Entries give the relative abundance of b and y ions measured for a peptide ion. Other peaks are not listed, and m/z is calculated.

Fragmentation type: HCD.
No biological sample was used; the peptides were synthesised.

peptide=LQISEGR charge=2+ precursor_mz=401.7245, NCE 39
175.119 100 "y1", 232.140 29 "y2", 242.150 15 "b2", 361.183 7 "y3",
448.215 34 "y4", 561.299 47 "y5"

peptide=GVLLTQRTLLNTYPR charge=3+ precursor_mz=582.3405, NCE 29
157.097 11 "b2", 175.119 2 "y1", 270.181 22 "b3", 272.172 4 "y2",
382.208 1 "y6^2", 383.265 2 "b4", 384.740 1 "b7^2", 435.235 3 "y3",
435.264 2 "b8^2", 484.313 1 "b5", 489.274 1 "y8^2", 491.806 1 "b9^2",
536.283 7 "y4", 567.325 5 "y9^2", 631.354 15 "y10^2", 650.326 18 "y5",
681.878 100 "y11^2", 738.420 80 "y12^2", 763.410 11 "y6", 785.951 7 "b14^2",
794.962 62 "y13^2", 876.494 2 "y7", 977.541 1 "y8", 982.604 5 "b9",
1095.688 1 "b10"

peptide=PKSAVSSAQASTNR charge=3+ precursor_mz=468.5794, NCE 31
175.119 5 "y1", 226.155 7 "b2", 239.124 3 "y4^2", 289.162 6 "y2",
313.187 3 "b3", 329.182 4 "b7^2", 338.672 5 "y6^2", 364.701 5 "b8^2",
384.224 5 "b4", 390.210 16 "y3", 428.730 11 "b9^2", 464.248 2 "b10^2",
477.242 74 "y4", 483.293 11 "b5", 548.279 100 "y5", 558.288 5 "b12^2",
570.325 7 "b6", 657.357 12 "b7", 676.337 38 "y6", 728.394 18 "b8",
747.374 5 "y7", 834.406 2 "y8", 856.452 7 "b9", 921.438 2 "y9"

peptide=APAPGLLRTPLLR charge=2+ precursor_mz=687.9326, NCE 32
169.097 42 "b2", 175.119 100 "y1", 240.134 24 "b3", 394.208 3 "b5",
498.340 12 "y4", 544.335 3 "b11^2", 568.369 58 "y10^2", 599.388 24 "y5",
600.877 3 "b12^2", 603.888 17 "y11^2", 620.377 3 "b7", 652.414 28 "y12^2",
776.478 5 "b8", 1087.662 8 "b11", 1135.731 5 "y10", 1200.746 61 "b12"

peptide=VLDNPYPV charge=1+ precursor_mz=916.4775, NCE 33
213.160 21 "b2", 215.139 100 "y2", 328.187 15 "b3", 378.202 6 "y3",
442.230 35 "b4", 475.255 6 "y4", 539.282 24 "b5", 702.346 5 "b6"

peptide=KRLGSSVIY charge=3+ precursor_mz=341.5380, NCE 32
182.081 100 "y1", 285.203 5 "b2", 315.190 9 "b6^2", 364.724 5 "b7^2",
398.287 3 "b3", 455.309 4 "b4", 542.341 7 "b5", 629.373 43 "b6",
728.441 32 "b7"

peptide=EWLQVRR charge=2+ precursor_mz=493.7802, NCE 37
175.119 100 "y1", 279.677 7 "y4^2", 316.129 35 "b2", 331.220 6 "y2",
336.219 26 "y5^2", 429.259 77 "y6^2", 430.288 11 "y3", 557.272 3 "b4",
558.347 23 "y4", 656.340 2 "b5", 671.431 28 "y5", 812.441 19 "b6",
857.510 1 "y6"

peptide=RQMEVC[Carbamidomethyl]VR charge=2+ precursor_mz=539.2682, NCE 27
175.119 100 "y1", 274.187 10 "y2", 285.167 9 "b2", 322.663 5 "b5^2",
402.678 16 "b6^2", 416.207 7 "b3", 434.218 11 "y3", 452.212 11 "b7^2",
533.286 77 "y4", 545.250 79 "b4", 644.318 45 "b5", 662.329 11 "y5",
793.370 24 "y6", 804.349 42 "b6", 903.418 65 "b7", 921.428 73 "y7"

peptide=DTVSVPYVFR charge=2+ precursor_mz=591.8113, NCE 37
175.119 11 "y1", 217.082 27 "b2", 316.150 3 "b3", 322.187 4 "y2",
341.190 5 "y5^2", 390.724 1 "y6^2", 403.182 5 "b4", 421.256 4 "y3",
502.251 1 "b5", 584.319 5 "y4", 681.372 100 "y5", 780.440 12 "y6",
867.472 50 "y7", 966.541 11 "y8"

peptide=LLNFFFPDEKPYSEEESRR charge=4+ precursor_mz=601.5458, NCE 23
175.119 1 "y1", 209.630 1 "y3^2", 227.175 34 "b2", 338.672 1 "y5^2",
341.218 11 "b3", 384.848 1 "y9^3", 427.546 1 "y10^3", 470.560 4 "y11^3",
488.287 4 "b4", 541.253 16 "y13^3", 547.295 1 "y4", 576.768 4 "y9^2",
590.276 18 "y14^3", 635.355 2 "b5", 639.299 29 "y15^3", 640.815 2 "y10^2",
688.322 25 "y16^3", 705.336 2 "y11^2", 726.336 100 "y17^3", 762.850 1 "y12^2",
764.031 11 "y18^3", 782.424 2 "b6", 799.898 17 "b13^2", 811.376 18 "y13^2",
884.910 6 "y14^2", 958.445 8 "y15^2"

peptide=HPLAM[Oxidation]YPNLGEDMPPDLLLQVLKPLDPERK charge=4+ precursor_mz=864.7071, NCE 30
147.113 4 "y1", 235.119 10 "b2", 303.214 4 "y2", 365.173 2 "b6^2",
419.240 4 "b4", 427.740 6 "y7^2", 470.721 11 "b8^2", 491.788 2 "y8^2",
527.263 22 "b9^2", 529.309 75 "y4", 555.774 9 "b10^2", 566.276 14 "b5",
620.295 5 "b11^2", 625.375 2 "y16^3", 644.336 2 "y5", 657.726 37 "y17^3",
677.808 5 "b12^2", 729.339 45 "b6", 831.519 5 "y14^2", 854.473 41 "y7",
889.033 3 "y15^2", 937.559 23 "y16^2", 940.435 36 "b8", 982.568 12 "y8",
986.086 100 "y17^2", 1051.606 9 "y18^2", 1053.519 9 "b9", 1095.652 10 "y9",
1173.641 3 "y20^2", 1194.720 4 "y10", 1202.151 11 "y21^2", 1322.779 7 "y11",
1354.610 8 "b12", 1435.863 5 "y12", 1485.650 7 "b13"

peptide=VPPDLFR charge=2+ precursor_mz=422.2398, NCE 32
175.119 9 "y1", 197.128 10 "b2", 294.181 1 "b3", 322.187 2 "y2",
324.179 20 "y5^2", 372.706 59 "y6^2", 435.271 25 "y3", 550.298 10 "y4",
647.351 100 "y5", 744.404 7 "y6"

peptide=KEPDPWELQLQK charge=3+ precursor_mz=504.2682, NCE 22
147.113 16 "y1", 258.145 11 "b2", 258.661 2 "y4^2", 275.171 9 "y2",
284.142 14 "b5^2", 315.203 20 "y5^2", 355.198 3 "b3", 377.182 53 "b6^2",
379.724 5 "y6^2", 388.255 21 "y3", 441.703 30 "b7^2", 470.225 39 "b4",
472.764 2 "y7^2", 498.245 12 "b8^2", 516.314 33 "y4", 521.290 14 "y8^2",
562.275 10 "b9^2", 567.277 64 "b5", 578.803 1 "y9^2", 618.817 9 "b10^2",
627.330 4 "y10^2", 629.398 95 "y5", 682.846 10 "b11^2", 691.851 1 "y11^2",
753.357 44 "b6", 758.441 100 "y6", 882.399 30 "b7", 944.520 5 "y7",
995.483 4 "b8", 1041.573 1 "y8", 1123.542 4 "b9", 1236.626 1 "b10"

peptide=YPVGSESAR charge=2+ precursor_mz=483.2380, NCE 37
175.119 8 "y1", 246.156 1 "y2", 261.123 13 "b2", 333.188 9 "y3",
353.180 1 "y7^2", 360.192 1 "b3", 401.706 11 "y8^2", 462.231 3 "y4",
549.263 8 "y5", 606.284 100 "y6", 705.353 68 "y7", 802.405 19 "y8"